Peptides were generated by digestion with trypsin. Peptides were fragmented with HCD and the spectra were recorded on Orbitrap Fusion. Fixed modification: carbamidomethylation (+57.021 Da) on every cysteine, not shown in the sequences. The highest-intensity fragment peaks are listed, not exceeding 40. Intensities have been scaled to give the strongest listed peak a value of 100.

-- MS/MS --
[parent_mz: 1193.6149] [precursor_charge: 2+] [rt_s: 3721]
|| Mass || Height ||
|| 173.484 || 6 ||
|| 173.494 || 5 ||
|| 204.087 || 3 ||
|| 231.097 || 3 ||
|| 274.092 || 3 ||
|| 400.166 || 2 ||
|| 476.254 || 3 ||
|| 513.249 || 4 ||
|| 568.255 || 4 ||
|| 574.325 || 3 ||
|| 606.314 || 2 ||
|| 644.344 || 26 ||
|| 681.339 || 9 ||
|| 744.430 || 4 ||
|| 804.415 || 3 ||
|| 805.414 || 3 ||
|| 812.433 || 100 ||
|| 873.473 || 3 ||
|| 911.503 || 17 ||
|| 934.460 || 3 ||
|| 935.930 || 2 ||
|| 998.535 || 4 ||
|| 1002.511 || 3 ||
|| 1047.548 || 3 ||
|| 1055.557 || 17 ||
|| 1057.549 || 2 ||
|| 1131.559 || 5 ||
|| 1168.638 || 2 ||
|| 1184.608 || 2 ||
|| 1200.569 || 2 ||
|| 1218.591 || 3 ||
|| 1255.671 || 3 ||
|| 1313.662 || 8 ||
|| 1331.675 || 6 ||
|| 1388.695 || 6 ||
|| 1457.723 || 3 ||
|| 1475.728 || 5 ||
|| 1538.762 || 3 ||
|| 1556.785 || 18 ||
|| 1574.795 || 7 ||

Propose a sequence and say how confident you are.
* FVDVLGLEEESLGSVPAPACALL - firm

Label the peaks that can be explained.
y8 (812.433); y6 (644.344); b15-18 (1556.785); y9 (911.503); y11 (1055.557); b12-18 (1313.662); b15 (1574.795); b13 (1388.695); b12 (1331.675); b10 (1131.559); b14 (1475.728); y10 (998.535); int(PAPACA) (568.255); b7 (744.430); int(PACAL) (513.249); b11 (1218.591); b14-18 (1457.723); y13 (1255.671); b8 (873.473); b9 (1002.511); y4 (476.254); b5 (574.325); y12 (1168.638); int(APAC) (400.166); b11-18 (1200.569); parent-18^2 (1184.608)

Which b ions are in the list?
b5, b7, b8, b9, b10, b11, b12, b13, b14 and b15.